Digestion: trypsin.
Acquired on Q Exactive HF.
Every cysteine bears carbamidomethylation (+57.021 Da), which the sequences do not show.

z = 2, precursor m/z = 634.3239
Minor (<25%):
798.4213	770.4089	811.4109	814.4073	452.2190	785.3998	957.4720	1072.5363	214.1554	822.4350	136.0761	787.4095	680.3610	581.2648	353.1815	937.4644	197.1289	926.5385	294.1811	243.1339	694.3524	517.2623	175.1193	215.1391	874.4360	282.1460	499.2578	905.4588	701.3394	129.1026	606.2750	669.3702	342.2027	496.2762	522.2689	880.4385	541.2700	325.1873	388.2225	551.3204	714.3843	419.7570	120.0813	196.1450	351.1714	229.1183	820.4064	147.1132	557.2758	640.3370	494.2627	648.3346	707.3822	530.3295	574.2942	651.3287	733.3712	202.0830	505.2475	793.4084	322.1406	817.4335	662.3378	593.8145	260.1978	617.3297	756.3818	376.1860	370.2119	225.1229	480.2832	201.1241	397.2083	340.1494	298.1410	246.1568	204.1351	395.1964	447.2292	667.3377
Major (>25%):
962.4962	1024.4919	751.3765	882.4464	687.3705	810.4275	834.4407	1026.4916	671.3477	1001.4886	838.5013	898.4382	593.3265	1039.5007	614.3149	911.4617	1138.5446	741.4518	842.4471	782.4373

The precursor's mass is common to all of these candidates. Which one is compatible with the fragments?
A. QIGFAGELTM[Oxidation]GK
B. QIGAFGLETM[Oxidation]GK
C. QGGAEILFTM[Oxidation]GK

B, i.e. QIGAFGLETM[Oxidation]GK. The counts of b and y ions that match are 9 for A, 13 for B and 4 for C.

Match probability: 99%
Ions assigned:
immonium F 120.0813
y1-H2O 129.1026
y1 147.1132
y2 204.1351
a2 214.1554
b2-NH3 225.1229
b3-NH3 282.1460
y3 351.1714
b4-NH3 353.1815
b4 370.2119
y7^2 376.1860
y4-CH4SO 388.2225
int(FGLE) 447.2292
y4 452.2190
b5-H2O 499.2578
y5-CH4SO 517.2623
b6-NH3 557.2758
b6 574.2942
y5 581.2648
b7-H2O 669.3702
b7 687.3705
y6 694.3524
y7 751.3765
b8-H2O 798.4213
y8-CH4SO 834.4407
y8-H2O 880.4385
y8 898.4382
y10-CH4SO 962.4962
y10 1026.4916